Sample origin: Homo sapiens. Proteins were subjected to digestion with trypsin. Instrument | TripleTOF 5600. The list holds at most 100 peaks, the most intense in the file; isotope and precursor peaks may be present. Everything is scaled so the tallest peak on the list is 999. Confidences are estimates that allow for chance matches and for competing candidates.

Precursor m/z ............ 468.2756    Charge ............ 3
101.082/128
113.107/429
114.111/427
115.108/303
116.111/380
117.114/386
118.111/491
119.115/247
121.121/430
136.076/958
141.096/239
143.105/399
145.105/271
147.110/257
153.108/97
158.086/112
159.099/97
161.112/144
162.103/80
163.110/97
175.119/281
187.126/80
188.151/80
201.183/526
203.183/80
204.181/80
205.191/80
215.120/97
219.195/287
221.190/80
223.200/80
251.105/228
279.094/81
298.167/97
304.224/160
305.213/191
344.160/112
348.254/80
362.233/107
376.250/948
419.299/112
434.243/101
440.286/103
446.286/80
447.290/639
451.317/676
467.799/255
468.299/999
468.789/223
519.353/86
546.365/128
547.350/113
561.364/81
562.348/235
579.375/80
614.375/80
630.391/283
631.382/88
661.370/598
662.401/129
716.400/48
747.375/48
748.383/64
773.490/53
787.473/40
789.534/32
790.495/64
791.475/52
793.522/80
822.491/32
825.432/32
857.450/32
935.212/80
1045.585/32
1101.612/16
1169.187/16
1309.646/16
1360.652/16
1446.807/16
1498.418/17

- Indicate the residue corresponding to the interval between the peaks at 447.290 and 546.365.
  The distance between the peaks is 99.075, which fits the residue mass of valine (V), 99.068.

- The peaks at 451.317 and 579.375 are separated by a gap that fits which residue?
  Measured gap 128.058 versus residue mass 128.059: a match to glutamine (Q).

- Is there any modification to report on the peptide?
  Yes. To report: an iTRAQ 8-plex tag on the N-terminus and an iTRAQ 8-plex tag on K7.

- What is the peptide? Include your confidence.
  [iTRAQ8plex]-AAVDYQK[iTRAQ8plex]
ID confidence: almost certain
Next best: none close

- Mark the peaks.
  113.11 is reporter, 114.11 is reporter, 115.11 is reporter, 116.11 is reporter, 117.11 is reporter, 118.11 is reporter, 119.12 is reporter, 121.12 is reporter, 136.08 is imm(Y), 305.21 is intact tag, 348.25 is a1, 376.25 is b1, 419.30 is a2, 447.29 is b2, 451.32 is y1, 546.37 is b3, 561.36 is y2-H2O, 562.35 is y2-NH3, 579.38 is y2, 661.37 is b4, 857.45 is y4

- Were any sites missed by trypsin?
  None were missed.

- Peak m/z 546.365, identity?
  Ion b3 is the peak at m/z 546.365: the first 3 residues (AAV), charge 1+.